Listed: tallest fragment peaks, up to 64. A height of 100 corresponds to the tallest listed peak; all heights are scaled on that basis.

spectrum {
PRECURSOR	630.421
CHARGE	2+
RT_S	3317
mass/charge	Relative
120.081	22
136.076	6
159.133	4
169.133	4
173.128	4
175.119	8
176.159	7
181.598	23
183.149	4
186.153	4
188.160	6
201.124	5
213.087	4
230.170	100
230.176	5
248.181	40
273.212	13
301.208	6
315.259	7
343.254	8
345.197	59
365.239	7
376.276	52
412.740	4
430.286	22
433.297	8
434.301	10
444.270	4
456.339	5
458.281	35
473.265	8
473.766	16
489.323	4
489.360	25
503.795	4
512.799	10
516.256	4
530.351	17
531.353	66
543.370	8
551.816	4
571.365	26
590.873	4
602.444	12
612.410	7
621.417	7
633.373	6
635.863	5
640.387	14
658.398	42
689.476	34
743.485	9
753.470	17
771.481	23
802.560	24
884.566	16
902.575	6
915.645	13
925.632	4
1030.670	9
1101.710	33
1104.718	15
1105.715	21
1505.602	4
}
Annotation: int LS-CO 173.13, int LS 201.12, whole tag 230.17, b1 345.20, y1 376.28, a2 430.29, b2 458.28, y2 489.36, a3 543.37, b3 571.37, y3 602.44, prec-H2O++ 621.42, b4-H2O 640.39, b4 658.40, y4 689.48, a5 743.49, b5-H2O 753.47, b5 771.48, y5 802.56, b6 884.57, y6 915.65
First choice: [TMT6plex]-DILSLLK[TMT6plex] (leaning) / [TMT6plex]-DIISLLK[TMT6plex] (doubtful)

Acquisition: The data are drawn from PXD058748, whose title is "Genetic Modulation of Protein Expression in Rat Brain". Sampled organism(s): Rattus norvegicus. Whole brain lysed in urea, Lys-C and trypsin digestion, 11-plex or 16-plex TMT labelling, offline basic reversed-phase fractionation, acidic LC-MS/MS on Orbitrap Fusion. The proteins were cleaved with trypsin. Note that the data were acquired on Orbitrap Fusion with HCD fragmentation.